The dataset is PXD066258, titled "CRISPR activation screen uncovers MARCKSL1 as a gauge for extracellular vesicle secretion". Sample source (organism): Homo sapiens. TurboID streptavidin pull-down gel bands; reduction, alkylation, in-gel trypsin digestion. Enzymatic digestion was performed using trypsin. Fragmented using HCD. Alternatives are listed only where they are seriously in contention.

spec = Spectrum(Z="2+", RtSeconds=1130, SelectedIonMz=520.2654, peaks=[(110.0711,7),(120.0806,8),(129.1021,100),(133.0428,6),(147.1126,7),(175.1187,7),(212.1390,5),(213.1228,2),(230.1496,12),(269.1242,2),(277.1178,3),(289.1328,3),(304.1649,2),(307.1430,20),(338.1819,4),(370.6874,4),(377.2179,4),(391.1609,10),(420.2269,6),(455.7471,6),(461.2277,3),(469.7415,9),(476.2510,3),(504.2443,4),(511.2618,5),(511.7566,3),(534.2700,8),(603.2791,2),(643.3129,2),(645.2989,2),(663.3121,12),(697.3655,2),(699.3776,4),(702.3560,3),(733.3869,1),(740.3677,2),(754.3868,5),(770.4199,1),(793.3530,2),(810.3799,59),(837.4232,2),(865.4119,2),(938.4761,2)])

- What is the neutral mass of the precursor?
  Applying (m/z − 1.00728) × 2 yields 1038.516 Da.

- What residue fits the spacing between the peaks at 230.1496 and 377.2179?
  Here the gap is 147.0683, a match for phenylalanine (F) with its residue mass of 147.0684.

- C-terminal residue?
  K, that is, lysine.

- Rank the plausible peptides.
  - TKFENLC[Carbamidomethyl]K | almost certain

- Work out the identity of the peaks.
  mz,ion
129.1021,y1-18
810.3799,y6
307.1430,y2
663.3121,y5
230.1496,b2
391.1609,int FEN
469.7415,y7^2
534.2700,y4
120.0806,immonium F
147.1126,y1
420.2269,y3
133.0428,immonium C(cam)
511.2618,parent-18^2
212.1390,b2-18
504.2443,int FENL
377.2179,b3
461.2277,y7-17^2
289.1328,y2-18
511.7566,parent-17^2
277.1178,int FE
213.1228,b2-17
645.2989,y5-18
793.3530,y6-17
938.4761,y7
603.2791,b5-17
733.3869,b6

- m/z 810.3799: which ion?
  Ion: y6. m/z: 810.3799. Corresponds to the last 6 residues (FENLCK), charge 1+.

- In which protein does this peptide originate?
  Putative heat shock protein HSP 90-alpha A5 (HSP90AA5P, Q58FG0), residues 251 to 258; the same sequence is also encoded elsewhere (other genes: 1).